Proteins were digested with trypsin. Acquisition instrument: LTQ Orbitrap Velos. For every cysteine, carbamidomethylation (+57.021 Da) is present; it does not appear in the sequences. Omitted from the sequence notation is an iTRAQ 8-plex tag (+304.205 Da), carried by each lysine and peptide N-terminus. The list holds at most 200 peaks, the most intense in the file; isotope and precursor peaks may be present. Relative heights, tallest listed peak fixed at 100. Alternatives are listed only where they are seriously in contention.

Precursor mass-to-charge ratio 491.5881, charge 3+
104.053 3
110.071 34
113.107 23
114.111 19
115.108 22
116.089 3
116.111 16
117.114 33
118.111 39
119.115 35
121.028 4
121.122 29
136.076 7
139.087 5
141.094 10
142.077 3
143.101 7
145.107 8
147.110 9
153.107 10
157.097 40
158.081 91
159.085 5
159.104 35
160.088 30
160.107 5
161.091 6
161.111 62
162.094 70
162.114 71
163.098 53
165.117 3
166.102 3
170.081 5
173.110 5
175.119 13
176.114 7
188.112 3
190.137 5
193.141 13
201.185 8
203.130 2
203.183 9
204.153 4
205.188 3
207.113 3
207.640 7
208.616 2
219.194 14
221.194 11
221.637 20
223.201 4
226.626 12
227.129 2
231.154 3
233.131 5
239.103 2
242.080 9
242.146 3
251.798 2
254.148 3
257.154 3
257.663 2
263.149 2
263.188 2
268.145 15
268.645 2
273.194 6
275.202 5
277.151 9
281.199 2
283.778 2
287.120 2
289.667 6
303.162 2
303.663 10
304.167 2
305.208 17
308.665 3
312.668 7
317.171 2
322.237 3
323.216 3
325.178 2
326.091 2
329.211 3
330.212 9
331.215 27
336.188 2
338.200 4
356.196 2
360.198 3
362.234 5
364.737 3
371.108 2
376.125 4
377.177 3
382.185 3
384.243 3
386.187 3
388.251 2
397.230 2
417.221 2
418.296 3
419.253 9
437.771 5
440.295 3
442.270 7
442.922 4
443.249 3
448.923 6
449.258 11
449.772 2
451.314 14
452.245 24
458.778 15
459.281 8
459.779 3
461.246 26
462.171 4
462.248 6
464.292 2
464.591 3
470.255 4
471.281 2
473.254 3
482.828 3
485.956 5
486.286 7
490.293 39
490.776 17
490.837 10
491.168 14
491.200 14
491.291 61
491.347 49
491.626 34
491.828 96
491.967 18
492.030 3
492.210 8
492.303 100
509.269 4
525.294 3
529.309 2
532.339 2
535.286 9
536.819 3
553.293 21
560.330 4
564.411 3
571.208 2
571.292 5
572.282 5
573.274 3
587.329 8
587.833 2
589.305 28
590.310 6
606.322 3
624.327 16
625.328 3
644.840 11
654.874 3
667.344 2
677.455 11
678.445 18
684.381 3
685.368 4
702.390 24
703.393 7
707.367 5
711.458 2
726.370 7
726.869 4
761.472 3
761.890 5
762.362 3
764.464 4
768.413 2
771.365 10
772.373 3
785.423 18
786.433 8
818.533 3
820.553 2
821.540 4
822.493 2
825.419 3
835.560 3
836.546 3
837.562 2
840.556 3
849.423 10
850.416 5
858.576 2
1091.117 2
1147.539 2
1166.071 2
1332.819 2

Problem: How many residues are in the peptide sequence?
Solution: Its length is 10 residues.

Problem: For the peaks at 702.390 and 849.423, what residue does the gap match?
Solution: The gap amounts to 147.033; the matching residue is methionine (M) with oxidation at residue mass 147.035.

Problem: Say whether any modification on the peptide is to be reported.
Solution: Yes, this peptide carries oxidation on M1 and oxidation on M4.

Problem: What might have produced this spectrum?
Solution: M(ox)TAM(ox)LQTNAR (confidence 0.99)

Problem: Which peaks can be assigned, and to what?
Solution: Imm-M 104.053, reporter ion 113.107, reporter ion 114.111, reporter ion 115.108, reporter ion 116.111, reporter ion 117.114, reporter ion 118.111, reporter ion 119.115, reporter ion 121.122, y1 175.119, y3 360.198, b1 452.245, y4 461.246, y4 isotope 462.248, parent-CH4SO(3+) 470.255, a2 525.294, b2-H2O 535.286, b2 553.293, b3-CH4SO 560.330, y5-H2O 571.292, y5-NH3 572.282, y5 589.305, y5 isotope 590.310, b3-H2O 606.322, b3 624.327, b3 isotope 625.328, y6-H2O 684.381, y6-NH3 685.368, y6 702.390, y6 isotope 703.393, b4-CH4SO 707.367, b4 771.365, b4 isotope 772.373, y7-CH4SO 785.423, y7-CH4SO isotope 786.433, y7 849.423